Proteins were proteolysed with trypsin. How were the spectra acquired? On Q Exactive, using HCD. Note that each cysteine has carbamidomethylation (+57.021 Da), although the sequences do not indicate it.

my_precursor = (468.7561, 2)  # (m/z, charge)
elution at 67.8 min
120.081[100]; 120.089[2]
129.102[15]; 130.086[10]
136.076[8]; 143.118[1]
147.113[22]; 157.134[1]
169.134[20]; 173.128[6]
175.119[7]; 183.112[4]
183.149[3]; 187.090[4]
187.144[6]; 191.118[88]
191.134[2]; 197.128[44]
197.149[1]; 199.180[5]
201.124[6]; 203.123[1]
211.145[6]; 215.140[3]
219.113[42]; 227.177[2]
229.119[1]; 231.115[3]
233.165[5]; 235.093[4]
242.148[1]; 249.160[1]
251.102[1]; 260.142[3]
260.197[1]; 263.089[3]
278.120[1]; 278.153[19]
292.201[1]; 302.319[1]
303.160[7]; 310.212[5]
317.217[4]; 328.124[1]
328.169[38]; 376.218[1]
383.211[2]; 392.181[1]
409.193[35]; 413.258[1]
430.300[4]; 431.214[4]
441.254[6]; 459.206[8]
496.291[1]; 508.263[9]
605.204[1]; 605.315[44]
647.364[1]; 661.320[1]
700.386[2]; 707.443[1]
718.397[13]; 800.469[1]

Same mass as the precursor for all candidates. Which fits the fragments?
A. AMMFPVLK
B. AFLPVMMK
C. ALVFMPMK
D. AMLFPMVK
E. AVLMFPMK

Candidate B, AFLPVMMK. The b and y ion matches total 2 for A, 8 for B, 2 for C, 1 for D and 2 for E.

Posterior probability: 0.99
Peak assignments: 147.113 -> y1, 278.153 -> y2, 409.193 -> y3, 508.263 -> y4, 605.315 -> y5, 303.160 -> y5²⁺, 718.397 -> y6, 219.113 -> b2, 129.102 -> y1-H2O, 130.086 -> y1-NH3, 260.142 -> y2-H2O, 191.118 -> a2, 169.134 -> internal PV-CO, 183.149 -> internal LP-CO, 197.128 -> internal PV, 203.123 -> internal VM-CO, 211.145 -> internal LP, 231.115 -> internal VM, 235.093 -> internal MM-CO, 263.089 -> internal MM, 310.212 -> internal LPV, 328.169 -> internal PVM, 441.254 -> internal LPVM, 459.206 -> internal PVMM, 120.081 -> immonium F